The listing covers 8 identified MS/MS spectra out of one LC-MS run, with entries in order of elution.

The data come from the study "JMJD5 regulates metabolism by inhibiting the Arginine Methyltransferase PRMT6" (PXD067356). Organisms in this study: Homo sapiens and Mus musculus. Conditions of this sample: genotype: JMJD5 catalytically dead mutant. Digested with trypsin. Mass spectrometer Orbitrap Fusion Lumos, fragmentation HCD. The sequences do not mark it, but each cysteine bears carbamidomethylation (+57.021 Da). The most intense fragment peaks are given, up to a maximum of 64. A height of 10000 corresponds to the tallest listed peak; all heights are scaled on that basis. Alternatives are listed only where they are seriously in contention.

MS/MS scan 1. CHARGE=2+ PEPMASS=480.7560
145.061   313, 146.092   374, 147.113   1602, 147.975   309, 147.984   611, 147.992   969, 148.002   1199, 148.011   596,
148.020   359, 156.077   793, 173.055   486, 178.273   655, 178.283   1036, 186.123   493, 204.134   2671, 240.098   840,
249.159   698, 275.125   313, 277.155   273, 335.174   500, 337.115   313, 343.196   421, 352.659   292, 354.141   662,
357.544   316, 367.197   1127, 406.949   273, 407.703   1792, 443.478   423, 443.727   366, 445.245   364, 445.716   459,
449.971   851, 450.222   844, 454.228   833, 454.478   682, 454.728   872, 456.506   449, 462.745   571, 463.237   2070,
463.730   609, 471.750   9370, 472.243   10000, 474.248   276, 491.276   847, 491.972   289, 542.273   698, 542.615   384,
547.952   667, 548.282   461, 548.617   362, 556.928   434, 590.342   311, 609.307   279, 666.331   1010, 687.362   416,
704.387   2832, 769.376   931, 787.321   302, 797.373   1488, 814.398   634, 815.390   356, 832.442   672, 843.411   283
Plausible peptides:
1. QQNVRGMK, almost certain, 99%
Measured neutral mass: 959.497 Da
Identified fragments:
145.061   313 <unassigned>, 146.092   374 <unassigned>, 147.113   1602 <y1>, 147.975   309 <unassigned>, 147.984   611 <unassigned>, 147.992   969 <unassigned>, 148.002   1199 <unassigned>, 148.011   596 <unassigned>,
148.020   359 <unassigned>, 156.077   793 <unassigned>, 173.055   486 <unassigned>, 178.273   655 <unassigned>, 178.283   1036 <unassigned>, 186.123   493 <unassigned>, 204.134   2671 <unassigned>, 240.098   840 <b2-NH3>,
249.159   698 <unassigned>, 275.125   313 <unassigned>, 277.155   273 <unassigned>, 335.174   500 <y3>, 337.115   313 <unassigned>, 343.196   421 <unassigned>, 352.659   292 <unassigned>, 354.141   662 <b3-NH3>,
357.544   316 <unassigned>, 367.197   1127 <unassigned>, 406.949   273 <unassigned>, 407.703   1792 <b7²⁺>, 443.478   423 <unassigned>, 443.727   366 <unassigned>, 445.245   364 <unassigned>, 445.716   459 <unassigned>,
449.971   851 <unassigned>, 450.222   844 <unassigned>, 454.228   833 <unassigned>, 454.478   682 <unassigned>, 454.728   872 <unassigned>, 456.506   449 <unassigned>, 462.745   571 <unassigned>, 463.237   2070 <unassigned>,
463.730   609 <unassigned>, 471.750   9370 <precursor-H2O²⁺>, 472.243   10000 <precursor-NH3²⁺>, 474.248   276 <y4-NH3>, 491.276   847 <y4>, 491.972   289 <unassigned>, 542.273   698 <unassigned>, 542.615   384 <unassigned>,
547.952   667 <unassigned>, 548.282   461 <unassigned>, 548.617   362 <unassigned>, 556.928   434 <unassigned>, 590.342   311 <y5>, 609.307   279 <b5-NH3>, 666.331   1010 <b6-NH3>, 687.362   416 <y6-NH3>,
704.387   2832 <y6>, 769.376   931 <unassigned>, 787.321   302 <unassigned>, 797.373   1488 <b7-NH3>, 814.398   634 <b7>, 815.390   356 <unassigned>, 832.442   672 <y7>, 843.411   283 <unassigned>

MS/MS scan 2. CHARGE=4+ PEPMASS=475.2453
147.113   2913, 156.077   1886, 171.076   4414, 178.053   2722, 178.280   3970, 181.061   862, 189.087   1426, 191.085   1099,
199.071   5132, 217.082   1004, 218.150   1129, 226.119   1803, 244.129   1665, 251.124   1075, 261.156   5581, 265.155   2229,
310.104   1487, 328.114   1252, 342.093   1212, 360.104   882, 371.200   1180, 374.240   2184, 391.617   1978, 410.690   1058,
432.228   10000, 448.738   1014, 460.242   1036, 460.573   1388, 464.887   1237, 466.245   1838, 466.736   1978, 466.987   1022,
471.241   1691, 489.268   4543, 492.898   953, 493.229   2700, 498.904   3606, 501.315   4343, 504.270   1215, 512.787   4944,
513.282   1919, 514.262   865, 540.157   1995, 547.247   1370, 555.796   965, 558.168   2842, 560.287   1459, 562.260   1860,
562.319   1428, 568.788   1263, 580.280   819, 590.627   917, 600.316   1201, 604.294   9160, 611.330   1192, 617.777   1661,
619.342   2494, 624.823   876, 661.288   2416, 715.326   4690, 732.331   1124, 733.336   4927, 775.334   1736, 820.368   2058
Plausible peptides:
1. SDRSTNNVERHTPRTK, almost certain, 99%
Measured neutral mass: 1896.952 Da
Identified fragments:
147.113   2913 <y1>, 156.077   1886 <unassigned>, 171.076   4414 <unassigned>, 178.053   2722 <unassigned>, 178.280   3970 <unassigned>, 181.061   862 <unassigned>, 189.087   1426 <unassigned>, 191.085   1099 <unassigned>,
199.071   5132 <unassigned>, 217.082   1004 <unassigned>, 218.150   1129 <unassigned>, 226.119   1803 <unassigned>, 244.129   1665 <unassigned>, 251.124   1075 <unassigned>, 261.156   5581 <unassigned>, 265.155   2229 <unassigned>,
310.104   1487 <unassigned>, 328.114   1252 <unassigned>, 342.093   1212 <unassigned>, 360.104   882 <unassigned>, 371.200   1180 <unassigned>, 374.240   2184 <unassigned>, 391.617   1978 <unassigned>, 410.690   1058 <unassigned>,
432.228   10000 <unassigned>, 448.738   1014 <unassigned>, 460.242   1036 <unassigned>, 460.573   1388 <unassigned>, 464.887   1237 <unassigned>, 466.245   1838 <unassigned>, 466.736   1978 <unassigned>, 466.987   1022 <unassigned>,
471.241   1691 <unassigned>, 489.268   4543 <unassigned>, 492.898   953 <unassigned>, 493.229   2700 <unassigned>, 498.904   3606 <b13³⁺>, 501.315   4343 <y4>, 504.270   1215 <y8-NH3²⁺>, 512.787   4944 <y8²⁺>,
513.282   1919 <unassigned>, 514.262   865 <unassigned>, 540.157   1995 <unassigned>, 547.247   1370 <b5>, 555.796   965 <unassigned>, 558.168   2842 <unassigned>, 560.287   1459 <unassigned>, 562.260   1860 <unassigned>,
562.319   1428 <y9²⁺>, 568.788   1263 <unassigned>, 580.280   819 <b10²⁺>, 590.627   917 <unassigned>, 600.316   1201 <unassigned>, 604.294   9160 <unassigned>, 611.330   1192 <unassigned>, 617.777   1661 <unassigned>,
619.342   2494 <y10²⁺>, 624.823   876 <unassigned>, 661.288   2416 <b6>, 715.326   4690 <unassigned>, 732.331   1124 <unassigned>, 733.336   4927 <unassigned>, 775.334   1736 <b7>, 820.368   2058 <unassigned>
Further peaks fit a co-eluting peptide: ESEDDLNK, 2+, precursor 475.21. Ions: b2 217.082, y2 261.156, y3 374.240, y4 489.268, y5 604.294, y6 733.336, y7 820.368

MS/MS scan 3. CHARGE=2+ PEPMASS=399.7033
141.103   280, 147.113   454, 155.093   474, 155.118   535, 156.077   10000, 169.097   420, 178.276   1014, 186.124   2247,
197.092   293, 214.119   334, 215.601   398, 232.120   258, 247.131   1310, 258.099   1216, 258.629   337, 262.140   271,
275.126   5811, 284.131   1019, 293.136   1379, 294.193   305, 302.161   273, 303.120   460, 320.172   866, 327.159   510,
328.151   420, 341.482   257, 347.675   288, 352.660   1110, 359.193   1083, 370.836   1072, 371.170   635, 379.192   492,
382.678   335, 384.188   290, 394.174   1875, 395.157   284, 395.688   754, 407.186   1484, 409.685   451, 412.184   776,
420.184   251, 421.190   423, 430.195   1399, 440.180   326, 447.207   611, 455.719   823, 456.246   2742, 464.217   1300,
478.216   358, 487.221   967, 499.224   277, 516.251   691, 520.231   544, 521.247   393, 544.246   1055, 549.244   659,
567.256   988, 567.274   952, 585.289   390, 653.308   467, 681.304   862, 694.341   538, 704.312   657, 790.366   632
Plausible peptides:
1. NVEPPDK, almost certain, 98%
Measured neutral mass: 797.392 Da
Identified fragments:
141.103   280 <unassigned>, 147.113   454 <y1>, 155.093   474 <unassigned>, 155.118   535 <unassigned>, 156.077   10000 <unassigned>, 169.097   420 <unassigned>, 178.276   1014 <unassigned>, 186.124   2247 <a2>,
197.092   293 <b2-NH3>, 214.119   334 <b2>, 215.601   398 <unassigned>, 232.120   258 <unassigned>, 247.131   1310 <unassigned>, 258.099   1216 <unassigned>, 258.629   337 <unassigned>, 262.140   271 <y2>,
275.126   5811 <unassigned>, 284.131   1019 <unassigned>, 293.136   1379 <unassigned>, 294.193   305 <unassigned>, 302.161   273 <unassigned>, 303.120   460 <unassigned>, 320.172   866 <unassigned>, 327.159   510 <unassigned>,
328.151   420 <unassigned>, 341.482   257 <unassigned>, 347.675   288 <unassigned>, 352.660   1110 <unassigned>, 359.193   1083 <y3>, 370.836   1072 <unassigned>, 371.170   635 <unassigned>, 379.192   492 <unassigned>,
382.678   335 <unassigned>, 384.188   290 <unassigned>, 394.174   1875 <unassigned>, 395.157   284 <unassigned>, 395.688   754 <unassigned>, 407.186   1484 <unassigned>, 409.685   451 <unassigned>, 412.184   776 <unassigned>,
420.184   251 <unassigned>, 421.190   423 <unassigned>, 430.195   1399 <unassigned>, 440.180   326 <unassigned>, 447.207   611 <unassigned>, 455.719   823 <unassigned>, 456.246   2742 <y4>, 464.217   1300 <unassigned>,
478.216   358 <unassigned>, 487.221   967 <unassigned>, 499.224   277 <unassigned>, 516.251   691 <unassigned>, 520.231   544 <unassigned>, 521.247   393 <unassigned>, 544.246   1055 <unassigned>, 549.244   659 <unassigned>,
567.256   988 <unassigned>, 567.274   952 <y5-H2O>, 585.289   390 <y5>, 653.308   467 <unassigned>, 681.304   862 <unassigned>, 694.341   538 <unassigned>, 704.312   657 <unassigned>, 790.366   632 <unassigned>

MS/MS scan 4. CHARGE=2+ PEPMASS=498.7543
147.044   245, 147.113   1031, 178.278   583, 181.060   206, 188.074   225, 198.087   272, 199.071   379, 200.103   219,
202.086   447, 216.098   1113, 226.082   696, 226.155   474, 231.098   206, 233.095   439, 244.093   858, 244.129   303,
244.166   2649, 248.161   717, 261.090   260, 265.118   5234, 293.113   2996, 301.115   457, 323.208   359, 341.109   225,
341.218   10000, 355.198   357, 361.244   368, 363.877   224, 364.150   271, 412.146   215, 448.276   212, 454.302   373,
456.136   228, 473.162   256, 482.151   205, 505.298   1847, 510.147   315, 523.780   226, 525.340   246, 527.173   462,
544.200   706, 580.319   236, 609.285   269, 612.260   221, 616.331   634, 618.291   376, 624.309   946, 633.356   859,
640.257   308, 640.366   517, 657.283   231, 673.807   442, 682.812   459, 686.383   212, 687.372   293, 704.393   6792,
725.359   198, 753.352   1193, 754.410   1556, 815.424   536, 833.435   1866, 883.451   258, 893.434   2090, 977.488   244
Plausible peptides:
1. YEAQGSLTK, almost certain, 99%
Measured neutral mass: 995.494 Da
Identified fragments:
147.044   245 <unassigned>, 147.113   1031 <y1>, 178.278   583 <unassigned>, 181.060   206 <unassigned>, 188.074   225 <unassigned>, 198.087   272 <unassigned>, 199.071   379 <unassigned>, 200.103   219 <int(AQ)>,
202.086   447 <unassigned>, 216.098   1113 <unassigned>, 226.082   696 <unassigned>, 226.155   474 <unassigned>, 231.098   206 <unassigned>, 233.095   439 <unassigned>, 244.093   858 <unassigned>, 244.129   303 <unassigned>,
244.166   2649 <unassigned>, 248.161   717 <y2>, 261.090   260 <unassigned>, 265.118   5234 <a2>, 293.113   2996 <b2>, 301.115   457 <unassigned>, 323.208   359 <unassigned>, 341.109   225 <unassigned>,
341.218   10000 <unassigned>, 355.198   357 <unassigned>, 361.244   368 <y3>, 363.877   224 <unassigned>, 364.150   271 <b3>, 412.146   215 <unassigned>, 448.276   212 <y4>, 454.302   373 <unassigned>,
456.136   228 <unassigned>, 473.162   256 <unassigned>, 482.151   205 <unassigned>, 505.298   1847 <y5>, 510.147   315 <unassigned>, 523.780   226 <unassigned>, 525.340   246 <unassigned>, 527.173   462 <unassigned>,
544.200   706 <unassigned>, 580.319   236 <unassigned>, 609.285   269 <unassigned>, 612.260   221 <unassigned>, 616.331   634 <y6-NH3>, 618.291   376 <unassigned>, 624.309   946 <unassigned>, 633.356   859 <y6>,
640.257   308 <unassigned>, 640.366   517 <unassigned>, 657.283   231 <unassigned>, 673.807   442 <unassigned>, 682.812   459 <unassigned>, 686.383   212 <y7-H2O>, 687.372   293 <y7-NH3>, 704.393   6792 <y7>,
725.359   198 <unassigned>, 753.352   1193 <unassigned>, 754.410   1556 <unassigned>, 815.424   536 <y8-H2O>, 833.435   1866 <y8>, 883.451   258 <unassigned>, 893.434   2090 <unassigned>, 977.488   244 <unassigned>
Further peaks fit a co-eluting peptide: NENDAIPPK, 2+, precursor 499.25. Ions: b2 244.093, y2 244.166, y3 341.218, y4 454.302, b4 473.162, y5 525.340, b5 544.200, y6 640.366, b6 657.283, y7 754.410, y8 883.451

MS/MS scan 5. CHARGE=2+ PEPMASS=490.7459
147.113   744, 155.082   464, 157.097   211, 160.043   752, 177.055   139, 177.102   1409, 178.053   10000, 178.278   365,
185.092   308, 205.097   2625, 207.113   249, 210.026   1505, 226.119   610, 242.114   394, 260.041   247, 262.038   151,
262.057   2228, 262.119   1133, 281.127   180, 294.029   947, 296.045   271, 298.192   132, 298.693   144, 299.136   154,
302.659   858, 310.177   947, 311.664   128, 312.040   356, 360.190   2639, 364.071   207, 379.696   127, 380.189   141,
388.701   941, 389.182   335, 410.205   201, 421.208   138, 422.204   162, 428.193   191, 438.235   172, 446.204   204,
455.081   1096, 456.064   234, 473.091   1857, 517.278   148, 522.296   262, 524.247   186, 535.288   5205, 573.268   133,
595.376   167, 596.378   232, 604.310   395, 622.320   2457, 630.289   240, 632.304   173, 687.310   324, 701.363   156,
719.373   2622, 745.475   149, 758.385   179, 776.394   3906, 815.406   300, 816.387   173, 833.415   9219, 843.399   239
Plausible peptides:
1. FGGPSPQYK, almost certain, 99%
Measured neutral mass: 979.477 Da
Identified fragments:
147.113   744 <y1>, 155.082   464 <int(GP)>, 157.097   211 <int(PS-CO)>, 160.043   752 <unassigned>, 177.055   139 <unassigned>, 177.102   1409 <a2>, 178.053   10000 <unassigned>, 178.278   365 <unassigned>,
185.092   308 <int(PS)>, 205.097   2625 <b2>, 207.113   249 <unassigned>, 210.026   1505 <unassigned>, 226.119   610 <int(PQ)>, 242.114   394 <int(GPS)>, 260.041   247 <unassigned>, 262.038   151 <unassigned>,
262.057   2228 <unassigned>, 262.119   1133 <b3>, 281.127   180 <unassigned>, 294.029   947 <unassigned>, 296.045   271 <unassigned>, 298.192   132 <unassigned>, 298.693   144 <unassigned>, 299.136   154 <int(GGPS)>,
302.659   858 <y5-H2O²⁺>, 310.177   947 <y2>, 311.664   128 <y5²⁺>, 312.040   356 <unassigned>, 360.190   2639 <y6²⁺>, 364.071   207 <unassigned>, 379.696   127 <y7-H2O²⁺>, 380.189   141 <y7-NH3²⁺>,
388.701   941 <y7²⁺>, 389.182   335 <int(PQY)>, 410.205   201 <int(PSPQ)>, 421.208   138 <y3-NH3>, 422.204   162 <unassigned>, 428.193   191 <b5-H2O>, 438.235   172 <y3>, 446.204   204 <b5>,
455.081   1096 <unassigned>, 456.064   234 <unassigned>, 473.091   1857 <unassigned>, 517.278   148 <y4-H2O>, 522.296   262 <unassigned>, 524.247   186 <unassigned>, 535.288   5205 <y4>, 573.268   133 <int(PSPQY)>,
595.376   167 <unassigned>, 596.378   232 <unassigned>, 604.310   395 <y5-H2O>, 622.320   2457 <y5>, 630.289   240 <unassigned>, 632.304   173 <unassigned>, 687.310   324 <unassigned>, 701.363   156 <y6-H2O>,
719.373   2622 <y6>, 745.475   149 <unassigned>, 758.385   179 <y7-H2O>, 776.394   3906 <y7>, 815.406   300 <y8-H2O>, 816.387   173 <y8-NH3>, 833.415   9219 <y8>, 843.399   239 <unassigned>

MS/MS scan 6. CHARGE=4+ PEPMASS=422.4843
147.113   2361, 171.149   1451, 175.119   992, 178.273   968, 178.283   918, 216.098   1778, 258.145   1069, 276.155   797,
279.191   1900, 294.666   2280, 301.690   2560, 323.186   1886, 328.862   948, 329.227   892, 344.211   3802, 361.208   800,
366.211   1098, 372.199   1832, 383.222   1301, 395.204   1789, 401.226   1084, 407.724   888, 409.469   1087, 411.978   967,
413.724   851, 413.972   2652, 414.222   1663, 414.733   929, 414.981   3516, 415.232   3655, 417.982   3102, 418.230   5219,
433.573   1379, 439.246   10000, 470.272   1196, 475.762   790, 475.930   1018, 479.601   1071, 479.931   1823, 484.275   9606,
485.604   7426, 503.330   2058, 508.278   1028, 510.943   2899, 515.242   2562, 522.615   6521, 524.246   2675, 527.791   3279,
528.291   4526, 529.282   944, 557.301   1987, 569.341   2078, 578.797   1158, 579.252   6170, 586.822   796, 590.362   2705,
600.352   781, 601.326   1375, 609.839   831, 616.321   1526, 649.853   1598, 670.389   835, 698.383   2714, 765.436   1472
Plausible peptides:
1. SQRPFSPREALRSR, almost certain, 99%
Measured neutral mass: 1685.908 Da
Identified fragments:
147.113   2361 <unassigned>, 171.149   1451 <unassigned>, 175.119   992 <y1>, 178.273   968 <unassigned>, 178.283   918 <unassigned>, 216.098   1778 <b2>, 258.145   1069 <unassigned>, 276.155   797 <unassigned>,
279.191   1900 <unassigned>, 294.666   2280 <unassigned>, 301.690   2560 <y5²⁺>, 323.186   1886 <unassigned>, 328.862   948 <y8³⁺>, 329.227   892 <unassigned>, 344.211   3802 <unassigned>, 361.208   800 <unassigned>,
366.211   1098 <y6²⁺>, 372.199   1832 <b3>, 383.222   1301 <unassigned>, 395.204   1789 <unassigned>, 401.226   1084 <y3-NH3>, 407.724   888 <unassigned>, 409.469   1087 <unassigned>, 411.978   967 <unassigned>,
413.724   851 <unassigned>, 413.972   2652 <unassigned>, 414.222   1663 <unassigned>, 414.733   929 <unassigned>, 414.981   3516 <unassigned>, 415.232   3655 <unassigned>, 417.982   3102 <precursor-H2O⁴⁺>, 418.230   5219 <precursor-NH3⁴⁺>,
433.573   1379 <unassigned>, 439.246   10000 <y11³⁺>, 470.272   1196 <int(REAL)>, 475.762   790 <unassigned>, 475.930   1018 <b12³⁺>, 479.601   1071 <unassigned>, 479.931   1823 <unassigned>, 484.275   9606 <y8-NH3²⁺>,
485.604   7426 <unassigned>, 503.330   2058 <unassigned>, 508.278   1028 <unassigned>, 510.943   2899 <unassigned>, 515.242   2562 <unassigned>, 522.615   6521 <unassigned>, 524.246   2675 <unassigned>, 527.791   3279 <y9-NH3²⁺>,
528.291   4526 <unassigned>, 529.282   944 <unassigned>, 557.301   1987 <unassigned>, 569.341   2078 <unassigned>, 578.797   1158 <b10²⁺>, 579.252   6170 <unassigned>, 586.822   796 <unassigned>, 590.362   2705 <unassigned>,
600.352   781 <unassigned>, 601.326   1375 <y10-NH3²⁺>, 609.839   831 <y10²⁺>, 616.321   1526 <b5>, 649.853   1598 <y11-NH3²⁺>, 670.389   835 <unassigned>, 698.383   2714 <unassigned>, 765.436   1472 <unassigned>

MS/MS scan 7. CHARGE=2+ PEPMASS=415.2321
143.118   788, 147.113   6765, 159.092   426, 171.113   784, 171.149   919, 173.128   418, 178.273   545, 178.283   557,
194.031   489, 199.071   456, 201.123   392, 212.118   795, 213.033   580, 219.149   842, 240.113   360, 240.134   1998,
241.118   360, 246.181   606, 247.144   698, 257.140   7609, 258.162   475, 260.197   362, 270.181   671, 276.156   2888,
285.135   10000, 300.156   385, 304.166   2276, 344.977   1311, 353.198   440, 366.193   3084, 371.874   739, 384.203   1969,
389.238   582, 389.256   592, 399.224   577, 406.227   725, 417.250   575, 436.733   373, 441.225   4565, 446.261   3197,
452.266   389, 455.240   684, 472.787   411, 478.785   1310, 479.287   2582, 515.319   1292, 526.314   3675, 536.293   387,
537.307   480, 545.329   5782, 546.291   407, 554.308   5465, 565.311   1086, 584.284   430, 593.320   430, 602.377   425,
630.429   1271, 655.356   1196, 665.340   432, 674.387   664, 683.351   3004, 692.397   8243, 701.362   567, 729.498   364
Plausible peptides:
1. HFVGLEK, almost certain, 99%
Measured neutral mass: 828.450 Da
Identified fragments:
143.118   788 <int(GL-CO)>, 147.113   6765 <y1>, 159.092   426 <unassigned>, 171.113   784 <int(GL)>, 171.149   919 <unassigned>, 173.128   418 <unassigned>, 178.273   545 <unassigned>, 178.283   557 <unassigned>,
194.031   489 <unassigned>, 199.071   456 <unassigned>, 201.123   392 <unassigned>, 212.118   795 <unassigned>, 213.033   580 <unassigned>, 219.149   842 <int(FV-CO)>, 240.113   360 <unassigned>, 240.134   1998 <unassigned>,
241.118   360 <unassigned>, 246.181   606 <unassigned>, 247.144   698 <int(FV)>, 257.140   7609 <a2>, 258.162   475 <unassigned>, 260.197   362 <unassigned>, 270.181   671 <int(VGL)>, 276.156   2888 <y2>,
285.135   10000 <b2>, 300.156   385 <int(GLE)>, 304.166   2276 <int(FVG)>, 344.977   1311 <unassigned>, 353.198   440 <unassigned>, 366.193   3084 <b3-H2O>, 371.874   739 <unassigned>, 384.203   1969 <b3>,
389.238   582 <y3>, 389.256   592 <unassigned>, 399.224   577 <int(VGLE)>, 406.227   725 <precursor-H2O²⁺>, 417.250   575 <int(FVGL)>, 436.733   373 <unassigned>, 441.225   4565 <b4>, 446.261   3197 <y4>,
452.266   389 <unassigned>, 455.240   684 <unassigned>, 472.787   411 <unassigned>, 478.785   1310 <unassigned>, 479.287   2582 <unassigned>, 515.319   1292 <unassigned>, 526.314   3675 <a5>, 536.293   387 <b5-H2O>,
537.307   480 <unassigned>, 545.329   5782 <y5>, 546.291   407 <unassigned>, 554.308   5465 <b5>, 565.311   1086 <unassigned>, 584.284   430 <unassigned>, 593.320   430 <unassigned>, 602.377   425 <unassigned>,
630.429   1271 <unassigned>, 655.356   1196 <a6>, 665.340   432 <b6-H2O>, 674.387   664 <y6-H2O>, 683.351   3004 <b6>, 692.397   8243 <y6>, 701.362   567 <unassigned>, 729.498   364 <unassigned>

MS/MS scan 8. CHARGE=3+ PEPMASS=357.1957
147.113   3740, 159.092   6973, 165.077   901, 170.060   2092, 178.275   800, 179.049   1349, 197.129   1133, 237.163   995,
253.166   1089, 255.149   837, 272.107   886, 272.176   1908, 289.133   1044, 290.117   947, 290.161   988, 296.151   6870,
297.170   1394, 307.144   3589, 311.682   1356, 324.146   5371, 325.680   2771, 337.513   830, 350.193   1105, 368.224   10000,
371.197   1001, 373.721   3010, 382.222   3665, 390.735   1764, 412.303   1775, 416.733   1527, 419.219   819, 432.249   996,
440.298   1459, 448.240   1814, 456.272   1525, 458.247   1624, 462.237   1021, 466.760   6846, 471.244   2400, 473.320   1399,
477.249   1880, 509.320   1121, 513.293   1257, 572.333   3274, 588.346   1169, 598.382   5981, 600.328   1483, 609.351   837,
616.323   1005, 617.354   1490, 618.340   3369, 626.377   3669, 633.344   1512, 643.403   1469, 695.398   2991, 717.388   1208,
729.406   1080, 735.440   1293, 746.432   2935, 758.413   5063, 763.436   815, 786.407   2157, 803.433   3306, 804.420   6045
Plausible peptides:
1. HWLRGLCK, almost certain, 99%
Measured neutral mass: 1068.565 Da
Identified fragments:
147.113   3740 <y1>, 159.092   6973 <immonium W>, 165.077   901 <unassigned>, 170.060   2092 <unassigned>, 178.275   800 <unassigned>, 179.049   1349 <unassigned>, 197.129   1133 <unassigned>, 237.163   995 <unassigned>,
253.166   1089 <unassigned>, 255.149   837 <unassigned>, 272.107   886 <unassigned>, 272.176   1908 <unassigned>, 289.133   1044 <y2-H2O>, 290.117   947 <y2-NH3>, 290.161   988 <unassigned>, 296.151   6870 <a2>,
297.170   1394 <b4²⁺>, 307.144   3589 <y2>, 311.682   1356 <unassigned>, 324.146   5371 <b2>, 325.680   2771 <b5²⁺>, 337.513   830 <unassigned>, 350.193   1105 <unassigned>, 368.224   10000 <unassigned>,
371.197   1001 <unassigned>, 373.721   3010 <y6²⁺>, 382.222   3665 <b6²⁺>, 390.735   1764 <unassigned>, 412.303   1775 <unassigned>, 416.733   1527 <unassigned>, 419.219   819 <b3-H2O>, 432.249   996 <unassigned>,
440.298   1459 <int(LRGL)>, 448.240   1814 <unassigned>, 456.272   1525 <int(WLR)>, 458.247   1624 <y7-NH3²⁺>, 462.237   1021 <b7²⁺>, 466.760   6846 <y7²⁺>, 471.244   2400 <unassigned>, 473.320   1399 <unassigned>,
477.249   1880 <y4>, 509.320   1121 <unassigned>, 513.293   1257 <int(WLRG)>, 572.333   3274 <unassigned>, 588.346   1169 <unassigned>, 598.382   5981 <unassigned>, 600.328   1483 <unassigned>, 609.351   837 <unassigned>,
616.323   1005 <y5-NH3>, 617.354   1490 <unassigned>, 618.340   3369 <unassigned>, 626.377   3669 <unassigned>, 633.344   1512 <y5>, 643.403   1469 <unassigned>, 695.398   2991 <unassigned>, 717.388   1208 <unassigned>,
729.406   1080 <y6-NH3>, 735.440   1293 <a6>, 746.432   2935 <y6>, 758.413   5063 <unassigned>, 763.436   815 <b6>, 786.407   2157 <unassigned>, 803.433   3306 <unassigned>, 804.420   6045 <unassigned>